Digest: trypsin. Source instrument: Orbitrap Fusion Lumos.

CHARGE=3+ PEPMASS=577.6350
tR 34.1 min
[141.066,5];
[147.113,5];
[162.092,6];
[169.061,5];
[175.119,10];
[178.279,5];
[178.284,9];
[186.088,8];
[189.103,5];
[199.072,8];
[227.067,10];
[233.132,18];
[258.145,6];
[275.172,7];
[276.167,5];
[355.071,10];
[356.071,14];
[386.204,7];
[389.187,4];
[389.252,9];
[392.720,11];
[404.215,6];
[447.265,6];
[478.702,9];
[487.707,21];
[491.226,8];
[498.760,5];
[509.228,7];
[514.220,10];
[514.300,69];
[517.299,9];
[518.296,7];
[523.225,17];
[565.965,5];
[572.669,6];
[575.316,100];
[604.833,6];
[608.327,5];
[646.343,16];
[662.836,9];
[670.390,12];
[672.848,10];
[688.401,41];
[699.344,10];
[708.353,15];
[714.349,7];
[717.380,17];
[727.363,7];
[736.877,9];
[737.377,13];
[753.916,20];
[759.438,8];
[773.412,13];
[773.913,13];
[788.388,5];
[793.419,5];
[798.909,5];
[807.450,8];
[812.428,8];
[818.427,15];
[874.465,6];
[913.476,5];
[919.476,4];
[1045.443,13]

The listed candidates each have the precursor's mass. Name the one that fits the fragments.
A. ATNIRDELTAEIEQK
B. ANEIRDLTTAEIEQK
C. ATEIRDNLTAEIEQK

B, sequence ANEIRDLTTAEIEQK.

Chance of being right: 99%
Peak labels:
m/z 147.113: y1
m/z 169.061: b2-NH3
m/z 186.088: b2
m/z 258.145: y2-NH3
m/z 275.172: y2
m/z 386.204: y3-H2O
m/z 404.215: y3
m/z 498.760: b9-H2O++
m/z 517.299: y4
m/z 646.343: y5
m/z 699.344: b6
m/z 717.380: y6
m/z 773.412: y13++
m/z 773.913: y13++ 13C
m/z 812.428: b7
m/z 818.427: y7
m/z 913.476: b8
m/z 919.476: y8